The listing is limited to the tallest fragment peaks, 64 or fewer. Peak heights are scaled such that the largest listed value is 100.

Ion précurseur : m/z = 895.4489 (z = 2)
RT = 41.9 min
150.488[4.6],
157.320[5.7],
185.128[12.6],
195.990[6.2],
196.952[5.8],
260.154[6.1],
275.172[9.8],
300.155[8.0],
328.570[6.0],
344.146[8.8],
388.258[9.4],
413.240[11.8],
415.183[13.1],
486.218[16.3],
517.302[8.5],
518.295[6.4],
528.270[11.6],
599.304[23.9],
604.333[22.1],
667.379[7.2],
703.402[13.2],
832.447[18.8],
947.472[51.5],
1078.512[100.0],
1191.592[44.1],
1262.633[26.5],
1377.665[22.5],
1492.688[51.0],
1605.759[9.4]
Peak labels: 185.128 is b2; 275.172 is y2; 300.155 is AID internal; 344.146 is IDD internal; 388.258 is y3; 413.240 is b4; 415.183 is AIDD internal; 517.302 is y4; 528.270 is b5; 599.304 is b6; 604.333 is y5; 703.402 is y6; 832.447 is y7; 947.472 is y8; 1078.512 is y9; 1191.592 is y10; 1262.633 is y11; 1377.665 is y12; 1492.688 is y13; 1605.759 is y14
Peptide call: LAIDDALMN[+0.9840]EVSEIQK
Estimated confidence: secure, 99%
Alternative assignments: none
Modified residues: deamidation on N9
Theoretical neutral mass: 1788.8815 Da
Matched intensity: 88%
Backbone bonds with an ion: 13 of 15
Protein's organism: Ferrimicrobium acidiphilum
Measured neutral mass: 1788.883 Da
Residues whose order the peaks leave open: L1-A2, Q15-K16

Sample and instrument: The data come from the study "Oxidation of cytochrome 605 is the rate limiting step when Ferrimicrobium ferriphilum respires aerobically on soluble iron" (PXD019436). Origin (species): Ferrimicrobium acidiphilum DSM 19497. Conditions of this sample: strain: DSM 19497; material: cells. Digested with trypsin. The peptide ions were fragmented by HCD; the mass spectrometer was Orbitrap Fusion.